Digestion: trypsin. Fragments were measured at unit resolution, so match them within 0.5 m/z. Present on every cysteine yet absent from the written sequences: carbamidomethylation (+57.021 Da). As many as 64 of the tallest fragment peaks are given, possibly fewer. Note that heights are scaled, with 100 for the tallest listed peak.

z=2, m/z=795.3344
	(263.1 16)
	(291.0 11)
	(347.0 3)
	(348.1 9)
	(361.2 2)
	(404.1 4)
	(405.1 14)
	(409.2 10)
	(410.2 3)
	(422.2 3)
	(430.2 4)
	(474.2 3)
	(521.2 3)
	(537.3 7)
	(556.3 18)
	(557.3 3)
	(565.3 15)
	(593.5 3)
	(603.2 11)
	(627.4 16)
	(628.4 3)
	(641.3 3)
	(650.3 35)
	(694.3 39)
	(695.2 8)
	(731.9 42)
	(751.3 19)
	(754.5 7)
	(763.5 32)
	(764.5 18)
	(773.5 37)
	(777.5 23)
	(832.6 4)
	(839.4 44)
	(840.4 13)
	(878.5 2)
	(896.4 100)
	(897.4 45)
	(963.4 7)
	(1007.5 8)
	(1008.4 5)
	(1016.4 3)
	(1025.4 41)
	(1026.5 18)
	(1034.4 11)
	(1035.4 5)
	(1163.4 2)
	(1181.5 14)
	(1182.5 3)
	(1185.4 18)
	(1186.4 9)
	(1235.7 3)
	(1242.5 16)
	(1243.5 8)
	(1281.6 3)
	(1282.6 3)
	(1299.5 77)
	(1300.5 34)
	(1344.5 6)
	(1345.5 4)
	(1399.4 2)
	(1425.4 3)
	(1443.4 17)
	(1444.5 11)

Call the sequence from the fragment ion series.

A precursor at m/z 795.3344 with charge 2+ means a neutral mass of 1588.654 Da.

y ladder, starting at 19.018 for water plus a proton, read from the C-terminus:
y? 409.2: +390.2 = a gap, left open
y? 556.3: +147.1 = maybe F, or M(+15.99)
y? 627.4: +71.1 = A
y? 839.4: +212.0 = a gap, perhaps D + P, or L/I + V
y? 896.4: +57.0 = G
y? 1025.4: +129.0 = E
y? 1185.4: +160.0 = C(+57.02)
y? 1242.5: +57.1 = G
y? 1299.5: +57.0 = G
From the last y ion to the whole peptide (MH+): 290.2 = a gap, left open

In the b series, reading runs from the N-terminus and begins at a proton (1.007):
b? 291.0: +290.0 = a gap, left open
b? 348.1: +57.1 = G
b? 405.1: +57.0 = G
b? 565.3: +160.2 = C(+57.02)
b? 694.3: +129.0 = E
b? 751.3: +57.0 = G
b? 963.4: +212.1 = a gap, perhaps D + P, or L/I + V
b? 1034.4: +71.0 = A
b? 1181.5: +147.1 = maybe F, or M(+15.99)
b? 1344.5: +163.0 = Y
b? 1443.4: +98.9 = V
MH+ minus water minus the last b ion: 128.3 = K/Q

Result: <290.0>GGCEG<212.1>A<147.1>YV(K/Q), incomplete where a mass is shown.

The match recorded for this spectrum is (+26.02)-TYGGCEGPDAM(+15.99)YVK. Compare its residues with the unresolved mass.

The gap of 290.0 is (+26.02)-TY, calculated 290.127.
The gap of 212.1 is PD, calculated 212.080.
The gap of 147.1 is M(+15.99), calculated 147.035.
Calculated mass 1588.654 Da; observed 1588.654 Da.

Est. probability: 0.85
Annotated peaks:
263.1	a2
291.0	b2
348.1	b3
405.1	b4
409.2	y3
410.2	y3 M+1
537.3	a5
556.3	y4
557.3	y4 M+1
565.3	b5
593.5	y10(2+)
627.4	y5
628.4	y5 M+1
641.3	y12-H2O(2+)
650.3	y12(2+)
694.3	b6
695.2	b6 M+1
731.9	y13(2+)
751.3	b7
839.4	y7
840.4	y7 M+1
878.5	y8-H2O
896.4	y8
897.4	y8 M+1
963.4	b9
1007.5	y9-H2O
1016.4	b10-H2O
1025.4	y9
1026.5	y9 M+1
1034.4	b10
1035.4	b10 M+1
1163.4	b11-H2O
1181.5	b11
1182.5	b11 M+1
1185.4	y10
1186.4	y10 M+1
1242.5	y11
1243.5	y11 M+1
1281.6	y12-H2O
1299.5	y12
1300.5	y12 M+1
1344.5	b12
1345.5	b12 M+1
1443.4	b13
1444.5	b13 M+1